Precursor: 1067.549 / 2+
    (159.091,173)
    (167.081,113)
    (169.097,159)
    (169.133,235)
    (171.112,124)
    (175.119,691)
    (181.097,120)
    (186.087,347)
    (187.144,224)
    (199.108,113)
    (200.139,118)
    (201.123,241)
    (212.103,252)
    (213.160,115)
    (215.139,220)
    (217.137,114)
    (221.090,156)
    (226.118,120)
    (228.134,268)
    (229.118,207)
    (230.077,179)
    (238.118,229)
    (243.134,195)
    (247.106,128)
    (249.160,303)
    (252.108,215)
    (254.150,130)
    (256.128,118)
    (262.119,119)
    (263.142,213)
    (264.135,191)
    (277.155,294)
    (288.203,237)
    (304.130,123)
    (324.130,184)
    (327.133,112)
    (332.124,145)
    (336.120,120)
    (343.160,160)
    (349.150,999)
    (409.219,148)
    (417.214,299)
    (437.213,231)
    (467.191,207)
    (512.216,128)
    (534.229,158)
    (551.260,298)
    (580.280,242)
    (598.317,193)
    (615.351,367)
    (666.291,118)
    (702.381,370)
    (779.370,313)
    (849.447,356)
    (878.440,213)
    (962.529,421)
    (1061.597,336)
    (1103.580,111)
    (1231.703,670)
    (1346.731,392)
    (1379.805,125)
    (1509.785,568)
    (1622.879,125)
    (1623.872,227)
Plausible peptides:
* YGQYLYDGLVLFSPTIER | firm, 99%
Modified residues: none
Molecular formula: C101H148N22O29
Backbone bonds with an ion: 12 of 17
Order taken from the database: Y1-G2, G8-L9, P14-E17
Fragment ions: y1 at 175.119, y5 at 615.351, y6 at 702.381, y7 at 849.447, y8 at 962.529, y9 at 1061.597, y11 at 1231.703, y12 at 1346.731, y13 at 1509.785, y14 at 1622.879, b2 at 221.090, b3 at 349.150, b4 at 512.216, y5-17 at 598.317, b3-17 at 332.124, int YDG at 336.120, y14 13C at 1623.872

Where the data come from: Cleaved with trypsin. MS2 fragmentation method: HCD.